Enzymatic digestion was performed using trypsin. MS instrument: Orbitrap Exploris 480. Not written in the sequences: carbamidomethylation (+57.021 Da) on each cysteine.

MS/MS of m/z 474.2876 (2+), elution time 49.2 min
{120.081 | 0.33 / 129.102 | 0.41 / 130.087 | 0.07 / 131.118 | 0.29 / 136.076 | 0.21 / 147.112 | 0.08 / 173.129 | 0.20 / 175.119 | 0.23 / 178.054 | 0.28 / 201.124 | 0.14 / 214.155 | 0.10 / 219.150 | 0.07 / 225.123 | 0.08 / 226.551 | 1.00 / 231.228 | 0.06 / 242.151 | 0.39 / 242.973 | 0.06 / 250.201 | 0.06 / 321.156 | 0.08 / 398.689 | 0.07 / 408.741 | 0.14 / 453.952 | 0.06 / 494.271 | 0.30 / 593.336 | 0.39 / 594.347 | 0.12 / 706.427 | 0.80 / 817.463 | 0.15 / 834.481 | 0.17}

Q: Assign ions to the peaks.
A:
136.08	imm Y
175.12	y_1
214.16	a_2
225.12	b_2-17
242.15	b_2
321.16	y_2-17
494.27	y_4
593.34	y_5
706.43	y_6
817.46	y_7-17
834.48	y_7

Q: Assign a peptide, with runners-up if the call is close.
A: IQLVGVYR (99%)